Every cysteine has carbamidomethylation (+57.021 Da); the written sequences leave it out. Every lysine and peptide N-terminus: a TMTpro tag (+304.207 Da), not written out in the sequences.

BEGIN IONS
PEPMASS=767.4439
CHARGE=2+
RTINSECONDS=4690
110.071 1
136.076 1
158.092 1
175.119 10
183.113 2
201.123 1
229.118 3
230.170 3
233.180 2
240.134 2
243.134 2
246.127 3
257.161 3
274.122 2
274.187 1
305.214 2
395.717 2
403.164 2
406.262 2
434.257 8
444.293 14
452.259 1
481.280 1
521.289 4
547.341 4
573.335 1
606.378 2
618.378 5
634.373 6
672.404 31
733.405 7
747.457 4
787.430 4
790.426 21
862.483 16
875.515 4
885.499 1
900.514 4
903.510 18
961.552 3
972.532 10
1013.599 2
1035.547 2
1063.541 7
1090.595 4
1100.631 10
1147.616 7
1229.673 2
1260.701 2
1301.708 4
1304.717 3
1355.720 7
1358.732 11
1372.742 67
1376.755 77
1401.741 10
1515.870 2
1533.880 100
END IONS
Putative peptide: ESIIDVEGIVR (prob. 99%)
Modified residues: only the fixed ones; Elemental formula: C61[13C]7H117N15[15N]2O22; Precursor error: -0.1 ppm; Intensity explained: 45%; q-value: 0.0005; From protein: Aspartate--tRNA ligase, cytoplasmic (Dars1, P15178); Position in protein: 111-121; Residues whose order the peaks leave open: none
Peak labels:
158.09: y1-NH3
175.12: y1
257.16: y2-NH3
274.19: y2
305.21: tag ion
406.26: a1
434.26: b1
444.29: y4
521.29: b2
573.34: y5
606.38: a3
634.37: b3
672.40: y6
747.46: b4
787.43: y7
862.48: b5
900.51: y8
961.55: b6
1013.60: y9
1090.60: b7
1100.63: y10
1147.62: b8
1260.70: b9
1533.88: precursor

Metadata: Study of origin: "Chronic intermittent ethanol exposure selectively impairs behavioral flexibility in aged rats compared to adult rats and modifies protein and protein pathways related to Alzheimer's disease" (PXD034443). In terms of species, the sample is from Rattus norvegicus. Sample conditions: material: hippocampus; time: aged (70 weeks old at start); tmt mix: ethanol gavage and water gavage rats; fraction: 19. Proteolytic enzyme: trypsin. The instrument in this experiment was Q Exactive HF.